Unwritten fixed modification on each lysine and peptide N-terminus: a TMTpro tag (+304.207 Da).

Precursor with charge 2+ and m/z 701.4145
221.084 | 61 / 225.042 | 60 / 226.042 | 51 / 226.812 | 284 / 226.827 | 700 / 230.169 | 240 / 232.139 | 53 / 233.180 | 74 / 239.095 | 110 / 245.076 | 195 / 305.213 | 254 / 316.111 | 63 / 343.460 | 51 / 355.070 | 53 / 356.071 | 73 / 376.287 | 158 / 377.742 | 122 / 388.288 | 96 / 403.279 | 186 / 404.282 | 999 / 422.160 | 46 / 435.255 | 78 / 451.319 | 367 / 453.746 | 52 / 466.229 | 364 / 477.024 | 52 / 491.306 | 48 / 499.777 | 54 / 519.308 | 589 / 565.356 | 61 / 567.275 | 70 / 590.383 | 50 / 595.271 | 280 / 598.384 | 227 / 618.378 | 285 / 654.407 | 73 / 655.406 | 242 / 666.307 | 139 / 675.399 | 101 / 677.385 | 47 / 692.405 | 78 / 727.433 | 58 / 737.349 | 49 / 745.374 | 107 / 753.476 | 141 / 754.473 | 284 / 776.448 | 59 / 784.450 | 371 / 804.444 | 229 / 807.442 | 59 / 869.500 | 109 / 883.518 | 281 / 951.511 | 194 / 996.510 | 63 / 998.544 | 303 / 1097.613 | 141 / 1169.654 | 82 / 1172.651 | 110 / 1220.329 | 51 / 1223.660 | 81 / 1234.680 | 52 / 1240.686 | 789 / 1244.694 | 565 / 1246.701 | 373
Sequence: VDVGEFK
Estimated confidence: firm
Modified residues: only the fixed ones; Formula: C52[13C]14H106N10[15N]4O18; Theoretical neutral mass: 1400.8161 Da; Intensity explained: 40%; Taxon: Bdellovibrio bacteriovorus; Neutral mass: 1400.814 Da; Stretches of unproven order: none
Annotated peaks:
mz,ion
451.319,y1 +K
598.384,y2 +F
727.433,y3 +E
784.450,y4 +G
883.518,y5 +V
998.544,y6 +D
499.777,y6++
404.282,b1 +V
519.308,b2 +D
618.378,b3 +V
675.399,b4 +G
804.444,b5 +E
951.511,b6 +F
376.287,a1
590.383,a3
776.448,a5
692.405,parent-H2O++
305.213,intact tag

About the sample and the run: In terms of species, the sample is from Bdellovibrio bacteriovorus HD100. Conditions of this sample: strain: HD100 and K-12 MG1655; material: cell pellet; genotype: wild type; medium: Ca/HEPES buffer. Digestion enzyme: trypsin. Data acquired on Orbitrap Fusion Lumos.